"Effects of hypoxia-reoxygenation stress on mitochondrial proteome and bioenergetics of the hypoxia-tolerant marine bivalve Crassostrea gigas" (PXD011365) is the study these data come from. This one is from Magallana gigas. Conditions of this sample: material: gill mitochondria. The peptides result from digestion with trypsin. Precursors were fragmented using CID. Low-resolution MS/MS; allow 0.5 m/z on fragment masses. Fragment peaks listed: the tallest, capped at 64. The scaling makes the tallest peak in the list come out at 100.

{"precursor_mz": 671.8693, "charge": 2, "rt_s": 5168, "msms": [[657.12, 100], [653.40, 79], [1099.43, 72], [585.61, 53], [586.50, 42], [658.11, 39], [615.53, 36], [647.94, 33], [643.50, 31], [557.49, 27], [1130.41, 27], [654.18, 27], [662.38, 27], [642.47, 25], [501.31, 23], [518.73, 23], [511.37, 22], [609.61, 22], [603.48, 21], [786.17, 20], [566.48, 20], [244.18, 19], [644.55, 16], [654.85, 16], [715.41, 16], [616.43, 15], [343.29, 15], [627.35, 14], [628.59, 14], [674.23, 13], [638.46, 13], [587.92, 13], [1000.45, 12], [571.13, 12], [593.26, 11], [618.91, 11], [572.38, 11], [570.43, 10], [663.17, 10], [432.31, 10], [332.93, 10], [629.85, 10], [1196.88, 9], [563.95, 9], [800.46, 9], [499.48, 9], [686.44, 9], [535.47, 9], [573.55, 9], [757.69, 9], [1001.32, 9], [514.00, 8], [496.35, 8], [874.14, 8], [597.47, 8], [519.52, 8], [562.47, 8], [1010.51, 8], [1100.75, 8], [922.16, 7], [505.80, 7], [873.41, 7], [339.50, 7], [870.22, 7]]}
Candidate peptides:
1. IVMELEADVVPK (99%)
Monoisotopic mass: 1341.7214 Da
Precursor mass error: +2.0 ppm
Bonds covered: 6 of 11
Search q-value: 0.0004
Measured neutral mass: 1341.724 Da
Order not fixed by the main ion series: M3-E6, D8-V9, P11-K12
Peak labels: 244.18 y2 | 343.29 y3 | 557.49 y5 | 615.53 y11++ | 715.41 b6 | 873.41 a8 | 1000.45 b9 | 1001.32 b9 isotope | 1099.43 b10 | 1130.41 y10